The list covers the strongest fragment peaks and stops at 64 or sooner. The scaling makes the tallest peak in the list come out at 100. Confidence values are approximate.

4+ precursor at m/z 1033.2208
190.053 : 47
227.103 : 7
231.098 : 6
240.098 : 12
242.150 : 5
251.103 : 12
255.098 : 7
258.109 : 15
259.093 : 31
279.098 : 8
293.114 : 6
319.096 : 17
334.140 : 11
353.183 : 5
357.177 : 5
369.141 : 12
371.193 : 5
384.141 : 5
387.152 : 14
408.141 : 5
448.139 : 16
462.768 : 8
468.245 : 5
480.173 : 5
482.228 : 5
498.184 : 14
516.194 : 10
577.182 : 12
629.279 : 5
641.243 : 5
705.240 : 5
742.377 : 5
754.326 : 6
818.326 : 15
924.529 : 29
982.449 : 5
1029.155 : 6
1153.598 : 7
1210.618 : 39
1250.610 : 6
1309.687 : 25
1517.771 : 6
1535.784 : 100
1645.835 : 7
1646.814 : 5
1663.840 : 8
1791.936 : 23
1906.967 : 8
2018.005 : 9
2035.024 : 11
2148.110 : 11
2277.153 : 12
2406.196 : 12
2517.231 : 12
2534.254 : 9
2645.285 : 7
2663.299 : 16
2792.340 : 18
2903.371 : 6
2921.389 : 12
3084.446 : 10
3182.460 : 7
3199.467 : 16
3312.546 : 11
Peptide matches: {"[Acetyl]-M[Oxidation]EEEQLLDYEEEQEEIQDKQPEVGGGDARKTKGTY": 0.99}
Modified residues: acetylation on the N-terminus and oxidation on M1; Formula: C173H269N45O70S; Calculated monoisotopic mass: 4128.8594 Da; Precursor error: -1.3 ppm; Share of listed intensity explained: 92%; Bond coverage: 25 of 34; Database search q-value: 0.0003; Measured neutral mass: 4128.854 Da; Order taken from the database: P21-E22, G25-D27, A28-T31, K32-Y35
Assigned peaks:
190.053 : 47 = b1
227.103 : 7 = internal PE
231.098 : 6 = internal EE-CO
240.098 : 12 = internal EQ-H2O
242.150 : 5 = internal QL
251.103 : 12 = internal DY-CO
255.098 : 7 = b2-CH4SO
258.109 : 15 = internal EQ
259.093 : 31 = internal EE
279.098 : 8 = internal DY
293.114 : 6 = internal YE
319.096 : 17 = b2
334.140 : 11 = unknown
353.183 : 5 = internal EQL-H2O
357.177 : 5 = internal IQD
369.141 : 12 = internal EEQ-H2O
371.193 : 5 = internal EQL
384.141 : 5 = b3-CH4SO
387.152 : 14 = internal EEQ
408.141 : 5 = internal DYE
448.139 : 16 = b3
462.768 : 8 = y8^2
468.245 : 5 = y4
480.173 : 5 = unknown
482.228 : 5 = unknown
498.184 : 14 = unknown
516.194 : 10 = internal EEEQ
577.182 : 12 = b4
629.279 : 5 = unknown
641.243 : 5 = b5-CH4SO
705.240 : 5 = b5
742.377 : 5 = unknown
754.326 : 6 = b6-CH4SO
818.326 : 15 = b6
924.529 : 29 = y8
982.449 : 5 = unknown
1029.155 : 6 = unknown
1153.598 : 7 = y11
1210.618 : 39 = y12
1250.610 : 6 = unknown
1309.687 : 25 = y13
1517.771 : 6 = y15-H2O
1535.784 : 100 = y15
1645.835 : 7 = y16-H2O
1646.814 : 5 = y16-NH3
1663.840 : 8 = y16
1791.936 : 23 = y17
1906.967 : 8 = y18
2018.005 : 9 = y19-NH3
2035.024 : 11 = y19
2148.110 : 11 = y20
2277.153 : 12 = y21
2406.196 : 12 = y22
2517.231 : 12 = y23-NH3
2534.254 : 9 = y23
2645.285 : 7 = y24-H2O
2663.299 : 16 = y24
2792.340 : 18 = y25
2903.371 : 6 = y26-H2O
2921.389 : 12 = y26
3084.446 : 10 = y27
3182.460 : 7 = y28-NH3
3199.467 : 16 = y28
3312.546 : 11 = y29

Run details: In terms of species, the sample is from Caenorhabditis elegans. Digestion enzyme: chymotrypsin.